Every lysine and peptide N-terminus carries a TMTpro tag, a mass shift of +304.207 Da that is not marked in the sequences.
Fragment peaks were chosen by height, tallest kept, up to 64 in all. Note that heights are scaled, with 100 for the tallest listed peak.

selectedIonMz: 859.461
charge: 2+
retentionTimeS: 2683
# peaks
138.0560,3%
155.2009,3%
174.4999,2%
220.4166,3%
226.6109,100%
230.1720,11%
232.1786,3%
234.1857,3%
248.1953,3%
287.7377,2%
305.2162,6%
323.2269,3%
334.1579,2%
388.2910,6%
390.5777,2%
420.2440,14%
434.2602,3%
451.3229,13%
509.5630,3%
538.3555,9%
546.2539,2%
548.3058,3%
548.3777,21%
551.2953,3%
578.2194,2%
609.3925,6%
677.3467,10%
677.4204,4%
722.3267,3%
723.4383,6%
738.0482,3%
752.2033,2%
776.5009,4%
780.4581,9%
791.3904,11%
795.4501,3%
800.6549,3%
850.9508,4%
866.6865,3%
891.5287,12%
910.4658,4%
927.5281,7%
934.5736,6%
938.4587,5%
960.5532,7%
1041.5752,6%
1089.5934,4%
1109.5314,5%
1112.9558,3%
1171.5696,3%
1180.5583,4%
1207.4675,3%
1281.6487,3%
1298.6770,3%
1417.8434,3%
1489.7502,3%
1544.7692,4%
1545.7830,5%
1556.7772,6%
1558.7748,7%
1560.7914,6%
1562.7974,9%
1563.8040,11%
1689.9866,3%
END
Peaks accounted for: 451.3229 is y1 +K, 538.3555 is y2 +S, 609.3925 is y3 +A, 723.4383 is y4 +N, 780.4581 is y5 +G, 927.5281 is y6 +F, 1041.5752 is y7 +N, 1298.6770 is y9 +QE, 420.2440 is b1 +D, 548.3058 is b2 +Q, 677.3467 is b3 +E, 791.3904 is b4 +N, 938.4587 is b5 +F, 1109.5314 is b7 +GN, 1180.5583 is b8 +A, 1281.6487 is y9-NH3, 910.4658 is a5, 850.9508 is p-NH3++, 305.2162 is whole tag
Sequence: DQENFGNASK
Probability correct: 0.99
Formula: C61[13C]14H118N16[15N]4O25 | Intensity explained: 30% | Measured neutral mass: 1716.907 Da

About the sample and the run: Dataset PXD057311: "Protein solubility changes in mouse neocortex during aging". Sample source (organism): Mus musculus. The study examines how protein solubility changes in mouse neocortex during aging, profiling the insoluble proteome (insolubilome) as a readout of proteostasis. Neocortex tissue fractions from mice of different ages were labelled with 18-plex TMT, pooled and fractionated, so every run contains all conditions. Sample conditions: run type: fraction series; material: neocortex; fraction: basic pH fraction 54. Digestion enzyme: trypsin. Run on Orbitrap Exploris 480, fragmented with HCD.